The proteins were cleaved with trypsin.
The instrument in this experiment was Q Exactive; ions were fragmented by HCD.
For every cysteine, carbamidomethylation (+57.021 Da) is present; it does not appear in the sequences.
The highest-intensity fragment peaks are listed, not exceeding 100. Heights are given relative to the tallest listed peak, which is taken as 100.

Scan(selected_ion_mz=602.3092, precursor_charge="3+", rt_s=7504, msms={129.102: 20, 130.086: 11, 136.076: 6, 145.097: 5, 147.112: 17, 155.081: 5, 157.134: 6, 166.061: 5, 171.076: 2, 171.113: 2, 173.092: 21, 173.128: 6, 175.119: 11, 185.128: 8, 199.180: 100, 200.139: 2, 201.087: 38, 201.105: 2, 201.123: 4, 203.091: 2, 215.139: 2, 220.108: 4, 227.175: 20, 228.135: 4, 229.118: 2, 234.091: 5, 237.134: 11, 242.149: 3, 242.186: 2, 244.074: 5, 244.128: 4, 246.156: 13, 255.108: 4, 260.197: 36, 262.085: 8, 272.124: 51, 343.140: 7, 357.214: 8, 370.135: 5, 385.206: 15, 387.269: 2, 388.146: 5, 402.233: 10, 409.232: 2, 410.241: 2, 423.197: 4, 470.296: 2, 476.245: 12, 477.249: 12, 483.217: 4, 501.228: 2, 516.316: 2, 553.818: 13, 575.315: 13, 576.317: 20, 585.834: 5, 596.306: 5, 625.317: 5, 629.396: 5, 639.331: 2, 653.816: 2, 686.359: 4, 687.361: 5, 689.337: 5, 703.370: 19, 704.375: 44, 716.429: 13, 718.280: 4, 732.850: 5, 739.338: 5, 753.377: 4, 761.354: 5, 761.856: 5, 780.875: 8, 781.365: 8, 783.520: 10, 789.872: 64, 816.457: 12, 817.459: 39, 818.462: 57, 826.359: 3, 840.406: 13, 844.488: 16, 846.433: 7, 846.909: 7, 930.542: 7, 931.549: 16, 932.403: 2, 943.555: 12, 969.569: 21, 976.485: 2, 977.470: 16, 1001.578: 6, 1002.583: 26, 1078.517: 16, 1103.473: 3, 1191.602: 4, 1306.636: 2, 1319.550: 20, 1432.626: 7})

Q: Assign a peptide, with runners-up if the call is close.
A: LIGGSADLTHSNYTDIK, firm, 99%

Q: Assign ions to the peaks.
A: 147.112 y1; 260.197 y2; 639.331 y5; 753.377 y6; 840.406 y7; 977.470 y8; 1078.517 y9; 1191.602 y10; 596.306 y10^2; 1306.636 y11; 653.816 y11^2; 689.337 y12^2; 732.850 y13^2; 761.354 y14^2; 789.872 y15^2; 227.175 b2; 129.102 y1-H2O; 130.086 y1-NH3; 242.186 y2-H2O; 357.214 y3-H2O; 780.875 y15-H2O^2; 781.365 y15-NH3^2; 410.241 b5-H2O; 199.180 a2; 228.135 internal-IGG; 136.076 immonium Y; 761.856 y14^2 isotope

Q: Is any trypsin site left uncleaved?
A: No.

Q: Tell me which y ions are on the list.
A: y1, y2, y5, y6, y7, y8, y9, y10, y11, y12, y13, y14 and y15.

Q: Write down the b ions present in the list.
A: b2.